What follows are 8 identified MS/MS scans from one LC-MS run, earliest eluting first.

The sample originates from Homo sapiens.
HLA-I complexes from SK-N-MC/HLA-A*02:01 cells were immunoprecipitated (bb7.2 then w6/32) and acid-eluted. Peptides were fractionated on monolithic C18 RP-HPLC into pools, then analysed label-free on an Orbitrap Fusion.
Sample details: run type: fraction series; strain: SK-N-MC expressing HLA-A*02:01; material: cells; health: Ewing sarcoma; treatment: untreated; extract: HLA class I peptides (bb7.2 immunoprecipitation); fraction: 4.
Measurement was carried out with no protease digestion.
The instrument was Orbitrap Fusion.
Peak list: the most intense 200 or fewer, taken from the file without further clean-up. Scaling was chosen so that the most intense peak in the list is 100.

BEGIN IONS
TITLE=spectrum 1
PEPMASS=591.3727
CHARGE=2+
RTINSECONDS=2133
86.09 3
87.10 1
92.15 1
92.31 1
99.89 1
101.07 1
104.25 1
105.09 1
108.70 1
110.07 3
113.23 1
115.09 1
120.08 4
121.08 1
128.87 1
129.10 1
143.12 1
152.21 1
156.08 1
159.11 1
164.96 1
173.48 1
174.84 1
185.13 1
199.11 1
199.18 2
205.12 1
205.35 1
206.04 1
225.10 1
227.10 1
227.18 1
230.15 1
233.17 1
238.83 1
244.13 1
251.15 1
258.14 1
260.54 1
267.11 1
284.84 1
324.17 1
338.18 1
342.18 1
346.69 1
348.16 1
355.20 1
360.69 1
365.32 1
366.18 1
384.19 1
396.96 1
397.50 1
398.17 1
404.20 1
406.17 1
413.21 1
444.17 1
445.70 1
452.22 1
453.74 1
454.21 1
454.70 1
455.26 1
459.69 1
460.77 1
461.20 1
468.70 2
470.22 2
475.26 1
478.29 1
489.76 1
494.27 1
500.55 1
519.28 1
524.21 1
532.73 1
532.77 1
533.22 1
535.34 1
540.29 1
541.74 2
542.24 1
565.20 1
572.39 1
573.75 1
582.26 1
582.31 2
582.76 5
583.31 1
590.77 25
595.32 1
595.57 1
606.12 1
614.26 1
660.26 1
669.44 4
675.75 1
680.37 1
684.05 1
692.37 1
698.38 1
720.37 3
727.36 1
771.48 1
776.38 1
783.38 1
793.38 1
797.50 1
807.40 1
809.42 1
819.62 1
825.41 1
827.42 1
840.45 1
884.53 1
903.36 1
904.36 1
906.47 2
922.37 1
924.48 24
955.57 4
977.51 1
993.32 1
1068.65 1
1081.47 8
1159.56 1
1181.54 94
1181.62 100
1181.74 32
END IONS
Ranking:
* ILASQPGIRKV [high, 90%]
Precursor mass error: +1.4 ppm | Backbone bonds with an ion: 6 of 10 | From protein: Aldehyde dehydrogenase family 16 member A1 (ALDH16A1, Q8IZ83) | Position in protein: 236-246
Identified fragments: 86.09 -> L/I immonium; 101.07 -> Q immonium; 199.18 -> a2; 227.18 -> b2; 478.29 -> y9(2+); 572.39 -> y5; 669.44 -> y6; 797.50 -> y7; 884.53 -> y8; 955.57 -> y9; 1068.65 -> y10; 1181.74 -> precursor
Likely interfering peptide: SGIPEKDLHSV [z=2] - 205.12 -> y2; 258.14 -> b3; 342.18 -> y3; 355.20 -> b4; 455.26 -> y4; 698.38 -> y6; 727.36 -> b7; 827.42 -> y7; 840.45 -> b8; 924.48 -> y8; 977.51 -> b9

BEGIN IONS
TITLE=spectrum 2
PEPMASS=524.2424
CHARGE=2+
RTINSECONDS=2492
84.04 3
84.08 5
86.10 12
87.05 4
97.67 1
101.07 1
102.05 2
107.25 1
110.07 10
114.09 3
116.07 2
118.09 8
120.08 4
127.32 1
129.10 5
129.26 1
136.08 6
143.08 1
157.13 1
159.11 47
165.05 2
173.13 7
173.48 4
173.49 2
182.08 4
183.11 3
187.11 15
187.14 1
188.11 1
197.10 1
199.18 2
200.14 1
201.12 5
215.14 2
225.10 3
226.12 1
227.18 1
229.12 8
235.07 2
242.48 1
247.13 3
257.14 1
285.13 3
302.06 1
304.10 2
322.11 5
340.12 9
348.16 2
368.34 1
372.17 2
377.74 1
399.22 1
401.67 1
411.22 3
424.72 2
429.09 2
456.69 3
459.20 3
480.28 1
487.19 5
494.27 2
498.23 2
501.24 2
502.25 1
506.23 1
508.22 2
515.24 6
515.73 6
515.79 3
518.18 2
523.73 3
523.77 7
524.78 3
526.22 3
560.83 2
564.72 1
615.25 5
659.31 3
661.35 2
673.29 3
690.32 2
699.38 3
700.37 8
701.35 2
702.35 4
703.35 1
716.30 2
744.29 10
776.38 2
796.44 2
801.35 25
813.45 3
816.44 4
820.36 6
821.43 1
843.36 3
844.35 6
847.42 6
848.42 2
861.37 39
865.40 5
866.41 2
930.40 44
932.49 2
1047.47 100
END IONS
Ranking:
* SVDSHFQEV [very high, 99%]
Precursor mass error: +3.2 ppm | Backbone bonds with an ion: 6 of 8 | From protein: N-glycosylase/DNA lyase (OGG1, O15527) | Position in protein: 115-123
Identified fragments: 84.04 -> E-18 immonium; 101.07 -> Q immonium; 102.05 -> E immonium; 110.07 -> H immonium; 118.09 -> y1; 120.08 -> F immonium; 159.11 -> a2; 187.11 -> b2; 188.11 -> b2+i; 197.10 -> internal SH-28; 225.10 -> internal SH; 229.12 -> y2-18; 247.13 -> y2; 257.14 -> internal HF-28; 285.13 -> internal HF; 322.11 -> internal DSH-18; 340.12 -> internal DSH; 372.17 -> internal SHF; 456.69 -> b8-18(2+); 487.19 -> internal DSHF; 498.23 -> a5; 508.22 -> b5-18; 515.24 -> precursor-18(2+); 515.73 -> precursor-17(2+); 526.22 -> b5; 659.31 -> y5; 673.29 -> b6; 801.35 -> b7; 843.36 -> y7-18; 844.35 -> y7-17; 861.37 -> y7; 930.40 -> b8; 1047.47 -> precursor

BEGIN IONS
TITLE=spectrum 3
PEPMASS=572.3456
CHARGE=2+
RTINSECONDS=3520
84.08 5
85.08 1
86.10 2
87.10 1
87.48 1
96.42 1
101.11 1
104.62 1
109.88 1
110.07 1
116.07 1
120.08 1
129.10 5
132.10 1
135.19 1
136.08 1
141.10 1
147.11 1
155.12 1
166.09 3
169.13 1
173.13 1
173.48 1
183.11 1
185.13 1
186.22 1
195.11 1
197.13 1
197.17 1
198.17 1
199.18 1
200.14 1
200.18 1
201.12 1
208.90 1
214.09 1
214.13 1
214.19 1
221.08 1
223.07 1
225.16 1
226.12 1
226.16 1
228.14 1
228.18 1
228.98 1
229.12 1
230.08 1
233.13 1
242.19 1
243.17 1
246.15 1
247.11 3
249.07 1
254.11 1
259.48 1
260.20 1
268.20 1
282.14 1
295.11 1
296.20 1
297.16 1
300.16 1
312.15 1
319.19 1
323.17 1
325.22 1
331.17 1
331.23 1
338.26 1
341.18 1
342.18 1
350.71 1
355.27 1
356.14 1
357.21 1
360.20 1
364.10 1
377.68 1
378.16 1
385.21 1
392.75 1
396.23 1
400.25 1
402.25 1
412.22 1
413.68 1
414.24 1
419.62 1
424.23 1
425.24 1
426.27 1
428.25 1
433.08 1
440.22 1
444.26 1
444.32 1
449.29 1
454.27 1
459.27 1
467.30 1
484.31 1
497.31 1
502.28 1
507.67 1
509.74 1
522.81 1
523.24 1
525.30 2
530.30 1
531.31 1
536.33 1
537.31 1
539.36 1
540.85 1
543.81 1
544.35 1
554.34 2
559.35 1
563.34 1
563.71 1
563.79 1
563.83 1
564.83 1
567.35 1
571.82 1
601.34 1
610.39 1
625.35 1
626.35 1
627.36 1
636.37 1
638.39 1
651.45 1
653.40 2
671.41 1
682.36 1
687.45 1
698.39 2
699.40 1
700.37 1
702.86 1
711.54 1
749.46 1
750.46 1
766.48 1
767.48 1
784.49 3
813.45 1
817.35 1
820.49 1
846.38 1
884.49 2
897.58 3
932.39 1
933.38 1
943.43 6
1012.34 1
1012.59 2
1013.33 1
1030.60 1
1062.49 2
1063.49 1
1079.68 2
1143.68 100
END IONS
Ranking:
* VM[Oxidation]LPKDIAKL [high, 90%]
Precursor mass error: +2.9 ppm | Backbone bonds with an ion: 9 of 9 | From protein: Cyclin-dependent kinases regulatory subunit 1 (CKS1B, P61024) | Position in protein: 22-31
Identified fragments: 84.08 -> K-17 immonium; 85.08 -> K-17 immonium+i; 86.10 -> L/I immonium; 87.10 -> L/I immonium+i; 101.11 -> K immonium; 132.10 -> y1; 183.11 -> b2-64; 242.19 -> y2-18; 243.17 -> y2-17; 247.11 -> b2; 260.20 -> y2; 296.20 -> b3-64; 331.23 -> y3; 360.20 -> b3; 392.75 -> y7(2+); 444.32 -> y4; 449.29 -> y8(2+); 522.81 -> y9(2+); 559.35 -> y5; 563.34 -> precursor-18(2+); 563.83 -> precursor-17(2+); 636.37 -> b6-64; 682.36 -> b6-18; 687.45 -> y6; 700.37 -> b6; 766.48 -> y7-18; 784.49 -> y7; 813.45 -> b7; 820.49 -> b8-64; 884.49 -> b8; 897.58 -> y8; 1012.59 -> b9; 1143.68 -> precursor

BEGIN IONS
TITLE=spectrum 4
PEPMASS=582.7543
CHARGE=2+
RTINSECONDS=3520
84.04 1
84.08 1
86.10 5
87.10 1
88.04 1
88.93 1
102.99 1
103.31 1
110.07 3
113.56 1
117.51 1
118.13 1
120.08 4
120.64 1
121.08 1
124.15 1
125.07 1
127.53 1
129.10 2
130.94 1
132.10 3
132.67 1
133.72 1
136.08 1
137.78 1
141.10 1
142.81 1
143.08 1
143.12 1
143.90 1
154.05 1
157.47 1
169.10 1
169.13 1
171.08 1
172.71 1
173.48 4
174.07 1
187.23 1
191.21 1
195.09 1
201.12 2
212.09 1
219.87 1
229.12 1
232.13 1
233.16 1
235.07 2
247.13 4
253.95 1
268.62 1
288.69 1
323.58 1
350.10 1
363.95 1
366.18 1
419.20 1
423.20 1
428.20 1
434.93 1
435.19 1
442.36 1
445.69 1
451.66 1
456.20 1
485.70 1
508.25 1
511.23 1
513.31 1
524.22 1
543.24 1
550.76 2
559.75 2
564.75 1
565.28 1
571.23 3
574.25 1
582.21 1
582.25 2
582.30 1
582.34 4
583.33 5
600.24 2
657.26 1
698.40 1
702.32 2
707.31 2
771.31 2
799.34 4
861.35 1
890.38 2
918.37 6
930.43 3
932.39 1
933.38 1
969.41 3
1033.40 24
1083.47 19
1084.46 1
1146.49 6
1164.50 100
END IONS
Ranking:
* SM[Oxidation]DIHGGGFDL [very high, 99%]
Precursor mass error: +2.0 ppm | Backbone bonds with an ion: 8 of 10 | From protein: Cysteine--tRNA ligase, cytoplasmic (CARS1, P49589) | Position in protein: 359-369
Identified fragments: 86.10 -> L/I immonium; 87.10 -> L/I immonium+i; 88.04 -> D immonium; 110.07 -> H immonium; 120.08 -> F immonium; 121.08 -> F immonium+i; 132.10 -> y1; 171.08 -> b2-64; 229.12 -> y2-18; 235.07 -> b2; 247.13 -> y2; 350.10 -> b3; 366.18 -> internal DIH; 423.20 -> internal DIHG; 550.76 -> precursor-64(2+); 600.24 -> b5; 657.26 -> b6; 702.32 -> y7; 707.31 -> b8-64; 771.31 -> b8; 890.38 -> a9; 918.37 -> b9; 930.43 -> y9; 969.41 -> b10-64; 1033.40 -> b10; 1164.50 -> precursor

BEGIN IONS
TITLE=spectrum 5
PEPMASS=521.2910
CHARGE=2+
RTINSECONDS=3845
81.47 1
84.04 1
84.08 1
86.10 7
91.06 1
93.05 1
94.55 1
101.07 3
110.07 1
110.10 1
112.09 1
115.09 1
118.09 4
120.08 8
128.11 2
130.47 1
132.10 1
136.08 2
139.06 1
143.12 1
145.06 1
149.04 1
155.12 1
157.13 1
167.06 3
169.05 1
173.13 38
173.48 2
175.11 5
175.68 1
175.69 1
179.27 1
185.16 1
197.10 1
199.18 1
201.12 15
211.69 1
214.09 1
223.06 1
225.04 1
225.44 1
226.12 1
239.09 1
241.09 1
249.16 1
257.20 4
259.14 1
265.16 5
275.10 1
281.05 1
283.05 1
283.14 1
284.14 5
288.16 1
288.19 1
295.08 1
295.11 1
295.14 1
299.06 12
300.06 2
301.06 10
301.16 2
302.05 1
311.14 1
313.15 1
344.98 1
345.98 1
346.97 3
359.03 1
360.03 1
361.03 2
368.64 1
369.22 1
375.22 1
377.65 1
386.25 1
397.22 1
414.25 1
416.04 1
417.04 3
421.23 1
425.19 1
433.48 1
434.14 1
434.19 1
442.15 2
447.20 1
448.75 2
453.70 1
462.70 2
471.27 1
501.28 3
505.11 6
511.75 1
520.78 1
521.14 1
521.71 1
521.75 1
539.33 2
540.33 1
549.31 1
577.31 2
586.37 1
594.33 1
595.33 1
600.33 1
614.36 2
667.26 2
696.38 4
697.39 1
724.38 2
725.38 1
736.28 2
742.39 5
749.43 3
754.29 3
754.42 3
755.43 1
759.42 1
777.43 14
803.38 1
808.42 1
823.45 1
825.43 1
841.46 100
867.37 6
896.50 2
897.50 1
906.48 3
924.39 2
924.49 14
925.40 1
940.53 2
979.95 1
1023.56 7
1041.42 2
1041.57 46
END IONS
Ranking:
* TVSGRIYFV [very high, 99%]
Precursor mass error: +1.9 ppm | Backbone bonds with an ion: 7 of 8 | From protein: E3 ubiquitin-protein ligase SMURF1 (SMURF1, Q9HCE7) | Position in protein: 317-325
Identified fragments: 86.10 -> L/I immonium; 112.09 -> R-17 immonium; 118.09 -> y1; 120.08 -> F immonium; 136.08 -> Y immonium; 145.06 -> internal SG; 173.13 -> a2; 201.12 -> b2; 265.16 -> y2; 283.14 -> internal YF-28; 288.16 -> b3; 301.16 -> internal SGR; 311.14 -> internal YF; 414.25 -> internal SGRI; 421.23 -> y7(2+); 501.28 -> b5; 586.37 -> a6; 614.36 -> b6; 749.43 -> a7; 754.42 -> y6; 755.43 -> y6+i; 759.42 -> b7-18; 777.43 -> b7; 823.45 -> y7-18; 841.46 -> y7; 896.50 -> a8; 897.50 -> a8+i; 906.48 -> b8-18; 924.49 -> b8; 940.53 -> y8; 1041.57 -> precursor

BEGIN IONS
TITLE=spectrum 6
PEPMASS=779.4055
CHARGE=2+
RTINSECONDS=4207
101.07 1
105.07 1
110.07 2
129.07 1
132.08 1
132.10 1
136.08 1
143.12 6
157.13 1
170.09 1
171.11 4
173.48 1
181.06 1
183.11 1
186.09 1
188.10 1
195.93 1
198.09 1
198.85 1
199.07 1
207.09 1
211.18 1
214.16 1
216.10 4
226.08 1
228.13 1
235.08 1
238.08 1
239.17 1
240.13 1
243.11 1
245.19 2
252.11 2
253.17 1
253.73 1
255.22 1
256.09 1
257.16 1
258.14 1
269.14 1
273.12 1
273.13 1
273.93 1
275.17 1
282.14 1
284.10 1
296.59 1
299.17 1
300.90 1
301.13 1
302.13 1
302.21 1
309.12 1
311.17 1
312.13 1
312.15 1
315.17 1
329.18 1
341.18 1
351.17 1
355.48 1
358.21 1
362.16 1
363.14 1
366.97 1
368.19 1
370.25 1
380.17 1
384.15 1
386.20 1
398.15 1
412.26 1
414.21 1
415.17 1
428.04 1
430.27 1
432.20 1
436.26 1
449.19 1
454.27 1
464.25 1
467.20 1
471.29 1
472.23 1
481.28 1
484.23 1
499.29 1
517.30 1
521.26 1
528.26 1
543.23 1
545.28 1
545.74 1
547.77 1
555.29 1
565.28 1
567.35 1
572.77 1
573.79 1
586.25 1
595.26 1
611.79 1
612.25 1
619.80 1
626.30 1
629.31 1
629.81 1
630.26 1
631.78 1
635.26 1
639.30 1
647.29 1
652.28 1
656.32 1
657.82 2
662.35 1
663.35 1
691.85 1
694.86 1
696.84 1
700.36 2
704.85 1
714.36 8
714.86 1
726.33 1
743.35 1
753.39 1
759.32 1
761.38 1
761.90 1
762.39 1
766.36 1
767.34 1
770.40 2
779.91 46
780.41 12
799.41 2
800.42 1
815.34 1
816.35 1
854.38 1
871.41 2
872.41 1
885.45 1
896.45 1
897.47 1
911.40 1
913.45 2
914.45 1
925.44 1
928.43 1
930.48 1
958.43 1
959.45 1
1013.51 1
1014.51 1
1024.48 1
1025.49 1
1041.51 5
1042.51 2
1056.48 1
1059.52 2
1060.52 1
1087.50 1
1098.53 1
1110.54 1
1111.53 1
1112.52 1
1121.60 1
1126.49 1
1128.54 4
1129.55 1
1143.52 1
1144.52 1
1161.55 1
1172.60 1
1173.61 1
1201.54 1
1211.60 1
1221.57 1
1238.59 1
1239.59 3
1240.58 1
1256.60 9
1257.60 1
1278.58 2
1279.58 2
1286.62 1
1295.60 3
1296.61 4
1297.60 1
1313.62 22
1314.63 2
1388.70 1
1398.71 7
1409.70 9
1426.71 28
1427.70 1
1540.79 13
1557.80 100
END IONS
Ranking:
* GLSQLYHNQSQGLL [very high, 99%]
Precursor mass error: +1.1 ppm | Backbone bonds with an ion: 12 of 13 | From protein: Eukaryotic translation initiation factor 4 gamma 2 (EIF4G2, P78344) | Position in protein: 434-447
Identified fragments: 110.07 -> H immonium; 132.10 -> y1; 136.08 -> Y immonium; 143.12 -> a2; 171.11 -> b2; 186.09 -> internal QG; 188.10 -> internal SQ-28; 198.09 -> internal SQ-18; 216.10 -> internal SQ; 240.13 -> b3-18; 243.11 -> internal NQ; 245.19 -> y2; 252.11 -> internal HN; 258.14 -> b3; 273.12 -> internal SQG; 273.13 -> internal YH-28; 299.17 -> internal QGL; 301.13 -> internal YH; 302.13 -> internal YH+i; 302.21 -> y3; 311.17 -> internal LSQ-18; 329.18 -> internal LSQ; 358.21 -> a4; 368.19 -> b4-18; 380.17 -> internal HNQ; 386.20 -> b4; 412.26 -> y4-18; 414.21 -> internal LYH; 415.17 -> internal YHN; 430.27 -> y4; 467.20 -> internal HNQS; 471.29 -> a5; 481.28 -> b5-18; 499.29 -> b5; 517.30 -> y5; 521.26 -> b9(2+); 528.26 -> internal LYHN; 543.23 -> internal YHNQ; 619.80 -> b11-18(2+); 662.35 -> b6; 663.35 -> b6+i; 704.85 -> b13-18(2+); 770.40 -> precursor-18(2+); 799.41 -> b7; 800.42 -> b7+i; 885.45 -> a8; 896.45 -> y8; 913.45 -> b8; 914.45 -> b8+i; 1013.51 -> a9; 1014.51 -> a9+i; 1024.48 -> b9-17; 1025.49 -> b9-17+i; 1041.51 -> b9; 1042.51 -> b9+i; 1059.52 -> y9; 1060.52 -> y9+i; 1110.54 -> b10-18; 1128.54 -> b10; 1129.55 -> b10+i; 1172.60 -> y10; 1173.61 -> y10+i; 1238.59 -> b11-18; 1256.60 -> b11; 1257.60 -> b11+i; 1295.60 -> b12-18; 1296.61 -> b12-17; 1297.60 -> b12-17+i; 1313.62 -> b12; 1314.63 -> b12+i; 1398.71 -> a13; 1426.71 -> b13; 1427.70 -> b13+i; 1557.80 -> precursor

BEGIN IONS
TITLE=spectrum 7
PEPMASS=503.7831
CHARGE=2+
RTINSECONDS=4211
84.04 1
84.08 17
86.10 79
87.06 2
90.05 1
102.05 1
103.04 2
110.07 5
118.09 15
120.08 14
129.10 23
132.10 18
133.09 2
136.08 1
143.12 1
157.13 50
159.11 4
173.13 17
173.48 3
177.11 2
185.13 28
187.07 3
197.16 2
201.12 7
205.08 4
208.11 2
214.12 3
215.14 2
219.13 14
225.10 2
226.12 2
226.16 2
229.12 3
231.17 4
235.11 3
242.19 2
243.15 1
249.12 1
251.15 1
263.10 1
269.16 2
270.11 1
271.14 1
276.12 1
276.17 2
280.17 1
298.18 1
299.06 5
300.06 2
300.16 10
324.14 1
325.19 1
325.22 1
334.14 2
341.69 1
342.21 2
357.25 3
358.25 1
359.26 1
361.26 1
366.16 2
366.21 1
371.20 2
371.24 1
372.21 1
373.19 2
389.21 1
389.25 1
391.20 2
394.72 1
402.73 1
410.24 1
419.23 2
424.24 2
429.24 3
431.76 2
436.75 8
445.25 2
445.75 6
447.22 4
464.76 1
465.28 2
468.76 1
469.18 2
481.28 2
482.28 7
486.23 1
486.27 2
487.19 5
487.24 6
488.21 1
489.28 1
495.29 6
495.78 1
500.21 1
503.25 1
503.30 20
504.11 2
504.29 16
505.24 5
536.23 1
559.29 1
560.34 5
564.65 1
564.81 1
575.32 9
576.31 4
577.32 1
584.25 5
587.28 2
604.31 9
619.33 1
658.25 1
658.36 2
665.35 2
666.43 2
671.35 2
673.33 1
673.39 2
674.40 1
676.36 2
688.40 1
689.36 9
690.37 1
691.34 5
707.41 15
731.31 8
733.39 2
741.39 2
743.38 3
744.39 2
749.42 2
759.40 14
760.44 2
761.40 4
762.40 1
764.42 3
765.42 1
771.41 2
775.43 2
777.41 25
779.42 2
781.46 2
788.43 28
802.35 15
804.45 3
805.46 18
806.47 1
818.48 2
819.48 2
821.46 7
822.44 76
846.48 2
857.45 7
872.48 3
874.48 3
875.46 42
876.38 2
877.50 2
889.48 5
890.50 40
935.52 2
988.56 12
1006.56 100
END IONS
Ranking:
* ALDFKNVSI [very high, 99%]
Precursor mass error: +2.1 ppm | Backbone bonds with an ion: 8 of 8 | From protein: Structural maintenance of chromosomes protein 4 (SMC4, Q9NTJ3) | Position in protein: 1224-1232
Identified fragments: 84.08 -> K-17 immonium; 86.10 -> L/I immonium; 87.06 -> N immonium; 120.08 -> F immonium; 132.10 -> y1; 157.13 -> a2; 185.13 -> b2; 201.12 -> y2-18; 214.12 -> internal NV; 219.13 -> y2; 229.12 -> internal LD; 235.11 -> internal DF-28; 243.15 -> internal KN; 263.10 -> internal DF; 276.17 -> internal FK; 300.16 -> b3; 342.21 -> internal KNV; 391.20 -> internal DFK; 394.72 -> b7(2+); 419.23 -> a4; 447.22 -> b4; 489.28 -> internal FKNV; 505.24 -> internal DFKN; 560.34 -> y5; 575.32 -> b5; 671.35 -> b6-18; 689.36 -> b6; 690.37 -> b6+i; 707.41 -> y6; 760.44 -> a7; 771.41 -> b7-17; 788.43 -> b7; 822.44 -> y7; 857.45 -> b8-18; 875.46 -> b8; 935.52 -> y8; 1006.56 -> precursor
Likely interfering peptide: KLFGETTLV [z=2] - 118.09 -> y1; 231.17 -> y2; 242.19 -> b2; 389.25 -> b3; 619.33 -> y6; 676.36 -> b6; 777.41 -> b7; 890.50 -> b8

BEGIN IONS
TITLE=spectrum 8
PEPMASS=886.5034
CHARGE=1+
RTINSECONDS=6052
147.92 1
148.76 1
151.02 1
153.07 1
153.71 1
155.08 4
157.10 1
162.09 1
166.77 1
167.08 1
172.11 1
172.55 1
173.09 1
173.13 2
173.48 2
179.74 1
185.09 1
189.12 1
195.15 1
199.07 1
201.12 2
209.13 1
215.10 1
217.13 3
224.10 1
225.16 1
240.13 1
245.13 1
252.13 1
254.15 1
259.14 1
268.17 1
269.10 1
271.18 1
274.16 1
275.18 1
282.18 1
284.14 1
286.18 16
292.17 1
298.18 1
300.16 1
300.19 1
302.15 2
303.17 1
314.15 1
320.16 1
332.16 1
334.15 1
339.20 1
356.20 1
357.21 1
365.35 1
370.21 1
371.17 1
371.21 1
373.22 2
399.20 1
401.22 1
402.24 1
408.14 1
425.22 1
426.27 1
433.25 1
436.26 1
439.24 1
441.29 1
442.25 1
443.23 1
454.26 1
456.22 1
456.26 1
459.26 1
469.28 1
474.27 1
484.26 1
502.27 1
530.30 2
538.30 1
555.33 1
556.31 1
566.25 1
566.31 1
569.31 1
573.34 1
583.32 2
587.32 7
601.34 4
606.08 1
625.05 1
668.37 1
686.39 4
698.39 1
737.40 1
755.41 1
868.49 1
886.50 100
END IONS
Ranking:
* SLVGPFPGL [very high, 99%]
Precursor mass error: +0.1 ppm | Backbone bonds with an ion: 7 of 8 | From protein: Probable serine carboxypeptidase CPVL (CPVL, Q9H3G5) | Position in protein: 61-69
Identified fragments: 155.08 -> internal GP; 157.10 -> internal VG; 173.13 -> a2; 189.12 -> y2; 201.12 -> b2; 217.13 -> internal PF-28; 245.13 -> internal PF; 254.15 -> internal VGP; 268.17 -> y3-18; 286.18 -> y3; 300.19 -> b3; 302.15 -> internal GPF; 339.20 -> b4-18; 357.21 -> b4; 399.20 -> internal GPFP; 401.22 -> internal VGPF; 426.27 -> a5; 433.25 -> y4; 436.26 -> b5-18; 454.26 -> b5; 530.30 -> y5; 573.34 -> a6; 583.32 -> b6-18; 587.32 -> y6; 601.34 -> b6; 686.39 -> y7; 698.39 -> b7; 737.40 -> b8-18; 755.41 -> b8; 868.49 -> precursor-18; 886.50 -> precursor